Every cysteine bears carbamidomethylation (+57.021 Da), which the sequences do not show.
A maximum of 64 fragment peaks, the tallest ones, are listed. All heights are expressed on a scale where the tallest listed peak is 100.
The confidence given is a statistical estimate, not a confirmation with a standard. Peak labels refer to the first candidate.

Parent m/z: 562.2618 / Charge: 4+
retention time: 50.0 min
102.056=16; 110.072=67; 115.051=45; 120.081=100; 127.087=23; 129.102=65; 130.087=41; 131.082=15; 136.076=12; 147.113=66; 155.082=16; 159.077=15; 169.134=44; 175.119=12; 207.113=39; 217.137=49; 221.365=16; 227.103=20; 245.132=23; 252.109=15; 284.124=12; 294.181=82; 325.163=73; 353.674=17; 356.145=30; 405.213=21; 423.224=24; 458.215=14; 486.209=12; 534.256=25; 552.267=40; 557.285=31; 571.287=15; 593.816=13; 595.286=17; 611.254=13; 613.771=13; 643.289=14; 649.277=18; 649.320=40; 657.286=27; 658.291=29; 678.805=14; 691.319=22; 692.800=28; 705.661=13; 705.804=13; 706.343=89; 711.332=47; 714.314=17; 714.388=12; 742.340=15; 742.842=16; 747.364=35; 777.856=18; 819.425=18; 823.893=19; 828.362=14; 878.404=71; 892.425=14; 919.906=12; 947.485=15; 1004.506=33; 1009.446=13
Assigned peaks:
- y1, 147.113
- y2, 294.181
- y3, 423.224
- y4, 552.267
- y5, 649.320
- y5²⁺, 325.163
- y6, 706.343
- y6²⁺, 353.674
- y7, 819.425
- y9, 947.485
- y10, 1004.506
- y11²⁺, 571.287
- y15²⁺, 823.893
- y16²⁺, 892.425
- y16³⁺, 595.286
- y19³⁺, 711.332
- b1, 115.051
- b13²⁺, 714.314
- y1-H2O, 129.102
- y1-NH3, 130.087
- y3-H2O, 405.213
- y4-H2O, 534.256
- int(GP-CO), 127.087
- int(GP), 155.082
- int(PE), 227.103
- int(NH), 252.109
- int(GPE), 284.124
- int(PEE), 356.145
- int(SFNH), 486.209
- imm E, 102.056
- imm H, 110.072
- imm F, 120.081
Proposed peptides:
  (+43.01)-ASFNHFDKDHGGALGPEEFK, 99%
Mods: carbamylation on the N-terminus
Intensity explained: 62%
Cleavages seen: 13 of 19
From protein: Alpha-actinin-4 (ACTN4, O43707)
Organism: Homo sapiens
Observed mass: 2245.018 Da

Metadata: Sample source (organism): Homo sapiens. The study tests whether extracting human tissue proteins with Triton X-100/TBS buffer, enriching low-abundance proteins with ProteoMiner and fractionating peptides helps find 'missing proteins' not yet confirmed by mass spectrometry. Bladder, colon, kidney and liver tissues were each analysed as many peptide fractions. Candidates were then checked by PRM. Recorded for this sample: material: kidney tissue; method: LC-MS/MS, Q Exactive HF. Proteolysis was carried out with trypsin. Fragmentation | HCD.